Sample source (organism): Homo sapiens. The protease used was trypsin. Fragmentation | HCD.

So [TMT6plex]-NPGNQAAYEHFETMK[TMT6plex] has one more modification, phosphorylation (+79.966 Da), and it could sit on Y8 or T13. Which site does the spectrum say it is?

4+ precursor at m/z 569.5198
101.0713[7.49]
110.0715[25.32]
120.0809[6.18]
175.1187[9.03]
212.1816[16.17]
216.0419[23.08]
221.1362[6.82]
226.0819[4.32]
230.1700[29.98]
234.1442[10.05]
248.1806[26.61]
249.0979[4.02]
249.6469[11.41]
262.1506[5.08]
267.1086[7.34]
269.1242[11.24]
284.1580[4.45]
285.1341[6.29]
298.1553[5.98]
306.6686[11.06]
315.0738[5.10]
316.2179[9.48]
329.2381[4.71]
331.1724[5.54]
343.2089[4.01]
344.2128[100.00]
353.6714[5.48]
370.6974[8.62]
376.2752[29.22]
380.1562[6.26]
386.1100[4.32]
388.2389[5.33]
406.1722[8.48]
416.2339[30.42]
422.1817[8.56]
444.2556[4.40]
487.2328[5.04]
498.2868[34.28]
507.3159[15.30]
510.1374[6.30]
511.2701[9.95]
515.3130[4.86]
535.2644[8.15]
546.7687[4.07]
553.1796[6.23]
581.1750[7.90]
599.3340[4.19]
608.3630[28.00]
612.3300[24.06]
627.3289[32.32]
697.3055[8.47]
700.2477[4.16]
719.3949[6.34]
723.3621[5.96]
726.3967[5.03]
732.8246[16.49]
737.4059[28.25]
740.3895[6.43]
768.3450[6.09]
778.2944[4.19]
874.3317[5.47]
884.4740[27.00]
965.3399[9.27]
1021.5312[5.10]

So it is Y8: [TMT6plex]-NPGNQAAY[Phospho]EHFETMK[TMT6plex]. Y8, not T13, is consistent with y3 at 608.3630, y4 at 737.4059 and y5 at 884.4740.

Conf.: 99%
Fragment annotation: 376.2752 = y1; 507.3159 = y2; 608.3630 = y3; 737.4059 = y4; 884.4740 = y5; 1021.5312 = y6; 511.2701 = y6(2+); 697.3055 = y8(2+); 732.8246 = y9(2+); 768.3450 = y10(2+); 344.2128 = b1; 498.2868 = b3; 612.3300 = b4; 740.3895 = b5; 719.3949 = y4-H2O; 723.3621 = b5-NH3; 316.2179 = a1; 249.0979 = internal EH-H2O; 267.1086 = internal EH; 269.1242 = internal PGN; 285.1341 = internal HF; 315.0738 = internal AY[Phospho]; 386.1100 = internal AAY[Phospho]; 510.1374 = internal Y[Phospho]EH; 581.1750 = internal AY[Phospho]EH; 101.0713 = Q immonium; 110.0715 = H immonium; 120.0809 = F immonium; 216.0419 = Y(ph) immonium; 230.1700 = whole tag